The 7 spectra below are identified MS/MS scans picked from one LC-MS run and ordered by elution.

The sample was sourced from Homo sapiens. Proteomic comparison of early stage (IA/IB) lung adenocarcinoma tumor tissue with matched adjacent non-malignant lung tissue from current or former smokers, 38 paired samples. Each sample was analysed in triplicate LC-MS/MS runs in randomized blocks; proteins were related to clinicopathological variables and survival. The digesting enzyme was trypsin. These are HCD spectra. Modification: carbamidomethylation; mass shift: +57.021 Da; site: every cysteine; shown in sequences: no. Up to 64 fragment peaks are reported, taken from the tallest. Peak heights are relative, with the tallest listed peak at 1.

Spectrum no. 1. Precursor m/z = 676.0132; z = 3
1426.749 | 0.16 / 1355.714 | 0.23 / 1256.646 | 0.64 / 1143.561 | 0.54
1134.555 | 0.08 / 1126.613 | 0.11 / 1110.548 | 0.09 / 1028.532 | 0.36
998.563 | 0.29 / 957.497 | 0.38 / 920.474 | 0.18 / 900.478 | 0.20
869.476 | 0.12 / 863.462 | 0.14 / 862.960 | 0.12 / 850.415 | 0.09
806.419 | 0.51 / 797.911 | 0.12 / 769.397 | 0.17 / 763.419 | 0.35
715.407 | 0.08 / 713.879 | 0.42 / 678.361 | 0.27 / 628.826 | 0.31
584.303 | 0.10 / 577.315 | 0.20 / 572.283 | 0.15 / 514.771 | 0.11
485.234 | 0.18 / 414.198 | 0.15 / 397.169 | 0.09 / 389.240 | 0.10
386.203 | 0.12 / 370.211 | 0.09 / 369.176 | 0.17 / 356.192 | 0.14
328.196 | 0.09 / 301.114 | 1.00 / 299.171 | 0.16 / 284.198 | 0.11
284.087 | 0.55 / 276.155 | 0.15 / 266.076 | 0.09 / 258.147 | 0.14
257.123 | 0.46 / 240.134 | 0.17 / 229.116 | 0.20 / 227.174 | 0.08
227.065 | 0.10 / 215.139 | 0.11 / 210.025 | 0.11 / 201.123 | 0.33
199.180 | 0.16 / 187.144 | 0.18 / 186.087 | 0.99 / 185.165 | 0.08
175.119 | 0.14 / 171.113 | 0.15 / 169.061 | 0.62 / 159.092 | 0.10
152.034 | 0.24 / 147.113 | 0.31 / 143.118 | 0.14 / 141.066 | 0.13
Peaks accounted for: 301.114 [b3]; 186.087 [b2]; 1256.646 [y12]; 169.061 [b2-NH3]; 284.087 [b3-NH3]; 1143.561 [y11]; 806.419 [y16(2+)]; 257.123 [int GQA]; 713.879 [y14(2+)]; 957.497 [y9]; 1028.532 [y10]; 763.419 [y7]; 201.123 [int DL-CO]; 628.826 [y12(2+)]; 147.113 [y1]; 678.361 [y13(2+)]; 1355.714 [y13]; 229.116 [int DL]; 900.478 [y8]; 577.315 [y5]; 187.144 [int TL-CO]; 920.474 [y18(2+)]; 299.171 [int LGQ]; 1426.749 [y14]; 572.283 [y11(2+)]; 414.198 [b4]; 276.155 [y2]; 171.113 [int LG]; 258.147 [y2-H2O]; 863.462 [y17(2+) 13C]; 356.192 [int GQAV]; 143.118 [int LG-CO]; 386.203 [a4]; 862.960 [y17(2+)]; 797.911 [y16-NH3(2+)]; 284.198 [int AVL]; 215.139 [int TL]; 514.771 [y10(2+)]; 389.240 [y3]; 370.211 [int LGQA]; 397.169 [b4-NH3]
Top candidate: GQDLGQAVLDAGHSVSTLEK as its M+1 isotope [90%]
Modifications: none
Protein match: Laminin subunit alpha-5 (LAMA5, O15230)
Residues the ladder does not order: G1-Q2, G5-Q6, S14-V15, S16-T17

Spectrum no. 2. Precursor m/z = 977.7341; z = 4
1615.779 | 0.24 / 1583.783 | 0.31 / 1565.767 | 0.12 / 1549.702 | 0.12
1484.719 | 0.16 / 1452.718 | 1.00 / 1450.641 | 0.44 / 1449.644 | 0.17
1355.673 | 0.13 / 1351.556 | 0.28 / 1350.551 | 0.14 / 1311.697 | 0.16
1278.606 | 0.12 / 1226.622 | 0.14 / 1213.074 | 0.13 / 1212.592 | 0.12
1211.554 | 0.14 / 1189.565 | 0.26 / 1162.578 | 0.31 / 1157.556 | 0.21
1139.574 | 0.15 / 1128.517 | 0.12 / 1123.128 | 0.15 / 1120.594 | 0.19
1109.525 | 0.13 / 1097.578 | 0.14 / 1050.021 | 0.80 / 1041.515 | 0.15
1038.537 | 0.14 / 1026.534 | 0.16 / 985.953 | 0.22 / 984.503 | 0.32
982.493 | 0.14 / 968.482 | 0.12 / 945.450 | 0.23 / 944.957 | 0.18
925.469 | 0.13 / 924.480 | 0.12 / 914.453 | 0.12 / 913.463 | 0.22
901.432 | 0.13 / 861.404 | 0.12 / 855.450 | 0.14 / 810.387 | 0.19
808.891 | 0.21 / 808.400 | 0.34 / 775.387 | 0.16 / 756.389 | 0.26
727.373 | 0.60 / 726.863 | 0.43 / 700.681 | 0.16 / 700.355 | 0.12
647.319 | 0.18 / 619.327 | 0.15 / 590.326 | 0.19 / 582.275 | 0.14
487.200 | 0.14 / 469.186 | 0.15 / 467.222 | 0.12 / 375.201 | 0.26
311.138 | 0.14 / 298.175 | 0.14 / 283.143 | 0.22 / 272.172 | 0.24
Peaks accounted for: 1452.718 [y12]; 1050.021 [y17(2+)]; 727.373 [y6]; 726.863 [y12(2+)]; 808.400 [y13(2+)]; 984.503 [y8]; 1162.578 [y19(2+)]; 1583.783 [b14]; 1615.779 [y13]; 913.463 [y7]; 810.387 [b7-H2O]; 590.326 [y5]; 647.319 [int PLSWY]; 944.957 [y15(2+)]; 1484.719 [b13]; 775.387 [y19(3+)]; 469.186 [b4-H2O]; 1041.515 [y17-NH3(2+)]; 1097.578 [y9]; 1226.622 [y10]; 582.275 [b5-H2O]; 487.200 [b4]; 298.175 [int PLS]; 1355.673 [b12]; 901.432 [y14(2+)]; 1565.767 [b14-H2O]; 700.355 [y17(3+)]; 1128.517 [b10]
Top candidate: ELEDLEVDGQKVEVPQPLSWYPEELAWHTNLSR as its M+1 isotope [90%]
Modifications: none
Protein match: RNA cytosine C(5)-methyltransferase NSUN2 (NSUN2, Q08J23)
Residues the ladder does not order: E1-D4, L5-Q10, K11-V12, P15-Q16, P17-L18, P22-E23, T29-R33

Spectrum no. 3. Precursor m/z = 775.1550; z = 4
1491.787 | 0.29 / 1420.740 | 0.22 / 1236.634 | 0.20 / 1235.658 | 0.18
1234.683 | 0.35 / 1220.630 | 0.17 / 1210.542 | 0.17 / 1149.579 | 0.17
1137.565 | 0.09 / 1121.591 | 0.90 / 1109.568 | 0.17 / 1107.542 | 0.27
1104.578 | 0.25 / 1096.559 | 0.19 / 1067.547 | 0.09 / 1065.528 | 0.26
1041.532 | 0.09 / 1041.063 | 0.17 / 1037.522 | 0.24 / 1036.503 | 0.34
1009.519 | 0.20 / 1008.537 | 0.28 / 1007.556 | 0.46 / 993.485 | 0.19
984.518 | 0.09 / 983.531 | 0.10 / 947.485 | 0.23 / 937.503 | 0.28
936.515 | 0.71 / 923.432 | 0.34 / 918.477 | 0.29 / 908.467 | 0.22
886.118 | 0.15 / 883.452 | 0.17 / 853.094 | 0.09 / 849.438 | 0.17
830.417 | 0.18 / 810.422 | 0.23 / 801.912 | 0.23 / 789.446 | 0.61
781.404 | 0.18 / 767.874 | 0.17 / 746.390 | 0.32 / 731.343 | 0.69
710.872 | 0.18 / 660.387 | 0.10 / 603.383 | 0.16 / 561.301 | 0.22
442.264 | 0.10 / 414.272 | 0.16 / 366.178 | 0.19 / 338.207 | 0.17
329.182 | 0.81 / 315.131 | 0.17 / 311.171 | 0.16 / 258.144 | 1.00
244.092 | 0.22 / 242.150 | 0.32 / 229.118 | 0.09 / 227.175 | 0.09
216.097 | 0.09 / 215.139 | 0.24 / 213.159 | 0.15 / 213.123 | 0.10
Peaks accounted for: 258.144 [b3]; 1121.591 [b11]; 329.182 [b4]; 936.515 [y8]; 789.446 [y7]; 1007.556 [y9]; 1234.683 [y11]; 746.390 [y14(2+)]; 242.150 [int QL]; 1491.787 [y14]; 1104.578 [b11-NH3]; 810.422 [y15(2+)]; 801.912 [y15-NH3(2+)]; 244.092 [int DQ]; 561.301 [b11(2+)]; 1420.740 [y13]; 1236.634 [b12]; 366.178 [int HDL]; 710.872 [y13(2+)]; 830.417 [b16-NH3(2+)]; 315.131 [int QAD]; 603.383 [y5]; 311.171 [b4-H2O]; 414.272 [a5]; 213.159 [int IV]; 442.264 [b5]; 216.097 [int SQ]; 229.118 [int DL]
Top candidate: SGLAIVSQHDLDQLQADAINAFGESLQKK as its M+1 isotope [90%]
Modifications: none
Protein match: Nuclear pore complex protein Nup205 (NUP205, Q92621)
Residues the ladder does not order: S1-L3, V6-L11, Q13-L14, D17-A18, I19-N20, G23-E24, S25-K29

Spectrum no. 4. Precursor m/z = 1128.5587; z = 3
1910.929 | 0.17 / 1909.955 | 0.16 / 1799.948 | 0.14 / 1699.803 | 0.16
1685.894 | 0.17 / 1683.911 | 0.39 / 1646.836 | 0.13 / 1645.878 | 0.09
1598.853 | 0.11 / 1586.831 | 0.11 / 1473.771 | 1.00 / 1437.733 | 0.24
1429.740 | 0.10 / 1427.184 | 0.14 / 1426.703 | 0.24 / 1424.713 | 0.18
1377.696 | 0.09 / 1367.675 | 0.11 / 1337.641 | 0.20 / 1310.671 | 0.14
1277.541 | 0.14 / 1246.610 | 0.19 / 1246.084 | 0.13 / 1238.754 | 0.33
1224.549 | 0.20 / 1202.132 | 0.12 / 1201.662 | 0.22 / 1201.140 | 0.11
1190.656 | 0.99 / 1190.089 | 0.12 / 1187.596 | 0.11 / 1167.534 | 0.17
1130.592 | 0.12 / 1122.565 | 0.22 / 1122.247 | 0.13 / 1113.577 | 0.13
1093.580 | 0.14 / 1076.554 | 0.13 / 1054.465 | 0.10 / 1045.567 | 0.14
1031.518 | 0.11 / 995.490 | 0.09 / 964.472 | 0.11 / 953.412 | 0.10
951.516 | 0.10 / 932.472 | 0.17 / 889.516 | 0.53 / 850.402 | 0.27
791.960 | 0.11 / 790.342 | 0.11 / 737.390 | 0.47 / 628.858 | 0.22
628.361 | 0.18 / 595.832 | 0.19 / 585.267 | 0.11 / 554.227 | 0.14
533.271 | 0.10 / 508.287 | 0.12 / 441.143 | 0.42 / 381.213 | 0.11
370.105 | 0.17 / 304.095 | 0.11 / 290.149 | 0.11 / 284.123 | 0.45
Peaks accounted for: 1473.771 [y14]; 1190.656 [y11]; 889.516 [y8]; 737.390 [y14(2+)]; 284.123 [int PGE]; 1683.911 [y16]; 850.402 [b15(2+)]; 1122.565 [prec-NH3(3+)]; 1224.549 [b11]; 1337.641 [b12]; 595.832 [y11(2+)]; 1167.534 [b10]; 1909.955 [b17]; 1699.803 [b15]; 1122.247 [prec-H2O(3+)]; 381.213 [y3]; 585.267 [int PGEPGF]; 790.342 [b7]; 953.412 [b8]; 995.490 [b18-NH3(2+)]
Top candidate: SQGEKEMYTLGITNFPIPGEPGFPLNAIYAK as its M+1 isotope [85%]
Modifications: none
Protein match: Actin-related protein 2/3 complex subunit 3 (ARPC3, O15145)
Residues the ladder does not order: S1-M7, T9-L10, T13-F15, P16-I17, P18-E20, P21-F23, P24-I28, Y29-K31

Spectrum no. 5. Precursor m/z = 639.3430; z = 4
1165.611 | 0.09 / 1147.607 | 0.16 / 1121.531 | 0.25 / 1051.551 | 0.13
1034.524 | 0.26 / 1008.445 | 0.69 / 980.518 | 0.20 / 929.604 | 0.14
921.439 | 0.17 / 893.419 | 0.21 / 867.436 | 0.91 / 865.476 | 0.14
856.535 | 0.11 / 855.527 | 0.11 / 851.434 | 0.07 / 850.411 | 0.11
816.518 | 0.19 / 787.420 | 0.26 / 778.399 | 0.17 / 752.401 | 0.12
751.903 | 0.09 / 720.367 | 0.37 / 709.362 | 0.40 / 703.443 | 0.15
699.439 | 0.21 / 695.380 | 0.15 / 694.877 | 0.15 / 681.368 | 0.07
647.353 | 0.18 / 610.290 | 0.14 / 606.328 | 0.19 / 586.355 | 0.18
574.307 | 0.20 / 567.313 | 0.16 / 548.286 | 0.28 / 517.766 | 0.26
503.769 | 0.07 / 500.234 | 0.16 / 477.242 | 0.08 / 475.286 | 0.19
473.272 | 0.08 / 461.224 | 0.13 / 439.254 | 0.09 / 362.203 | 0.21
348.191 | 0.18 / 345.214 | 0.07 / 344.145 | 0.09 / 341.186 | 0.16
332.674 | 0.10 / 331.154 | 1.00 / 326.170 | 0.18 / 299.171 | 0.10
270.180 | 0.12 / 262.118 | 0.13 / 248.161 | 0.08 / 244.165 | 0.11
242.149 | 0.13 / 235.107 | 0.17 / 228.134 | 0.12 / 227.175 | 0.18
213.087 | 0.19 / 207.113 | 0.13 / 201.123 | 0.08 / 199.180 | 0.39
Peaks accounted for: 867.436 [y7]; 709.362 [b6]; 720.367 [y6]; 1034.524 [b9]; 787.420 [b14(2+)]; 517.766 [b9(2+)]; 362.203 [y3]; 980.518 [y8]; 574.307 [b10(2+)]; 475.286 [y4]; 606.328 [y5]; 326.170 [int PDI]; 921.439 [b8]; 1147.607 [b10]; 567.313 [int PDILQ]; 695.380 [b12(2+) 13C]; 694.877 [b12(2+)]; 610.290 [b5]; 461.224 [b8(2+)]; 1051.551 [y9]; 752.401 [b13(2+) 13C]; 850.411 [y7-NH3]; 299.171 [int LNA]; 1165.611 [y10]; 439.254 [int PDIL]; 751.903 [b13(2+)]; 248.161 [y2]; 681.368 [a6]
Top candidate: KHSEQVPDILQLNAIFNMLNTK as its M+1 isotope [90%]
Modifications: none
Protein match: Caspase-1 (CASP1, P29466)
Residues the ladder does not order: K1-Q5, P7-D8, Q11-L12, T21-K22

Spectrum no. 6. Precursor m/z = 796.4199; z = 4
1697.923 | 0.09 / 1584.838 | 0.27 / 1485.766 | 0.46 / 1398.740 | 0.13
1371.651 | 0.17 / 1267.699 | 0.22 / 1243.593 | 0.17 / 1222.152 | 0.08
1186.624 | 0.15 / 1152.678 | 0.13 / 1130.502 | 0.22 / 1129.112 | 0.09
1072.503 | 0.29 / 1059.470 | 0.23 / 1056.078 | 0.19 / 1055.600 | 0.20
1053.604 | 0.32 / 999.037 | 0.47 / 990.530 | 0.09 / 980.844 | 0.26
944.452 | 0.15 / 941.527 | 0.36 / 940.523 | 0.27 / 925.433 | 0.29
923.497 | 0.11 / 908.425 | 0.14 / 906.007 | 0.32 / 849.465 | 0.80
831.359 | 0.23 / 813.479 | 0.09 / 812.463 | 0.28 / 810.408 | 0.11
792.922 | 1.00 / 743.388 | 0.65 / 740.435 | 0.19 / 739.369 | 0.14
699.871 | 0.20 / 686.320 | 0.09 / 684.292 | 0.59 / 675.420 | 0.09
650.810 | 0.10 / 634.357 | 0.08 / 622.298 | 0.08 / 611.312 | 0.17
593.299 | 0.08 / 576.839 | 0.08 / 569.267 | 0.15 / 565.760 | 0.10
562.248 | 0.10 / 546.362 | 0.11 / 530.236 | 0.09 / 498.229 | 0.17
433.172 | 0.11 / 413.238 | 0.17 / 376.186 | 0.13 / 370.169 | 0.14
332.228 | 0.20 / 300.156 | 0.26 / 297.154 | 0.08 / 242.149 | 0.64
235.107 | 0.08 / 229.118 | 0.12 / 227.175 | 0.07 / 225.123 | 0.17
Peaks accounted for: 792.922 [y14(2+)]; 849.465 [y15(2+)]; 743.388 [y13(2+)]; 242.149 [b2]; 999.037 [y18(2+)]; 1485.766 [y13]; 941.527 [y17(2+)]; 1053.604 [y9]; 906.007 [y16(2+)]; 925.433 [b9]; 1072.503 [b10]; 812.463 [y7]; 1584.838 [y14]; 940.523 [y8]; 300.156 [int LDA]; 980.844 [y27(3+)]; 1267.699 [y11]; 332.228 [y3]; 699.871 [y12(2+)]; 611.312 [b6]; 498.229 [int PGSQQ]; 1371.651 [b13]; 413.238 [int LDAL]; 225.123 [b2-NH3]; 569.267 [int PGSQQA]; 1186.624 [y21(2+)]; 739.369 [b7]; 370.169 [int QPGS]; 376.186 [int DFL]; 1152.678 [y10]; 1398.740 [y12]; 229.118 [int LD]; 433.172 [int VSMD]; 810.408 [b8]; 923.497 [y8-NH3]; 546.362 [y5]; 1129.112 [y20(2+)]; 990.530 [y18-NH3(2+)]; 1697.923 [y15]; 576.839 [y10(2+)]; 634.357 [y11(2+)]; 1222.152 [y22(2+)]; 593.299 [b6-H2O]; 227.175 [int LI]
Top candidate: IQPGSQQADFLDALIVSMDVIQHETIGKK as its M+1 isotope [90%]
Modifications: none
Protein match: X-ray repair cross-complementing protein 5 (XRCC5, P13010)
Residues the ladder does not order: I1-Q2, P3-Q6, H23-E24, T25-I26, G27-K29

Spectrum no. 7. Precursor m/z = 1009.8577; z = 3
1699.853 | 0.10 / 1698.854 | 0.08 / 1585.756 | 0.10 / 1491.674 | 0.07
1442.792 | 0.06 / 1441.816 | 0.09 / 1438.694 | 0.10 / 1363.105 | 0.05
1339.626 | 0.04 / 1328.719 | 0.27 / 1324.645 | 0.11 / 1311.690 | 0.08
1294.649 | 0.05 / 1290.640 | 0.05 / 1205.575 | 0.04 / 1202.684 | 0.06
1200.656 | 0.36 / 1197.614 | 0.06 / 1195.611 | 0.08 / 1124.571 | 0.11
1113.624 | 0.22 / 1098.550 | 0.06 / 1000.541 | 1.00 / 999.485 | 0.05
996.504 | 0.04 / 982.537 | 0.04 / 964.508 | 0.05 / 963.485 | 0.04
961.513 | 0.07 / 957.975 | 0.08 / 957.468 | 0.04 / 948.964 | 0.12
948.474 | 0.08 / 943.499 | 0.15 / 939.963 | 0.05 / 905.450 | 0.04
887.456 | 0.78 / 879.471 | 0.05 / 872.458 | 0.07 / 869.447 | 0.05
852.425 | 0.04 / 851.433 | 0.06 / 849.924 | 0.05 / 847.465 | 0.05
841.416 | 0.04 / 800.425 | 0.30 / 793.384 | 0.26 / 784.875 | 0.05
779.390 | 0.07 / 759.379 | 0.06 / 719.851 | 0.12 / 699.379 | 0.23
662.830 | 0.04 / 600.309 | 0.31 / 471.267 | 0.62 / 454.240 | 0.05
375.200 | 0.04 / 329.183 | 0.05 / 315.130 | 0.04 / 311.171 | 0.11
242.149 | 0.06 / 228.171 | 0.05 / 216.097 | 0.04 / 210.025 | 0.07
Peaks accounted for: 1000.541 [y9]; 887.456 [y8]; 471.267 [y4]; 1200.656 [y11]; 600.309 [y5]; 800.425 [y7]; 1328.719 [y12]; 793.384 [b14(2+)]; 699.379 [y6]; 1113.624 [y10]; 943.499 [b9-H2O]; 719.851 [b13(2+)]; 948.964 [b17-NH3(2+)]; 311.171 [int IQS-H2O]; 1324.645 [b12]; 1124.571 [b10]; 1699.853 [b15 13C]; 1585.756 [b14]; 1438.694 [b13]; 948.474 [b17-H2O(2+)]; 1311.690 [y12-NH3]; 957.975 [b17(2+) 13C]; 1698.854 [b15]; 1195.611 [b11]; 961.513 [b9]; 242.149 [int IQ]; 847.465 [b8]; 784.875 [b14-NH3(2+)]; 849.924 [b15(2+)]; 329.183 [int IQS]; 869.447 [y8-H2O]; 228.171 [b2]; 454.240 [y4-NH3]; 216.097 [int QS]; 662.830 [b12(2+)]; 841.416 [b15-NH3(2+)]; 375.200 [int VFQ]; 957.468 [b17(2+)]; 905.450 [b16-NH3(2+)]; 982.537 [y9-H2O]; 315.130 [int AEN]
Top candidate: VKVFQSSANYAENFIQSIISTVEPAQR as its M+1 isotope [90%]
Modifications: none
Protein match: Phosphoglucomutase-1 (PGM1, P36871)
Residues the ladder does not order: V1-K2, V3-A8, P24-R27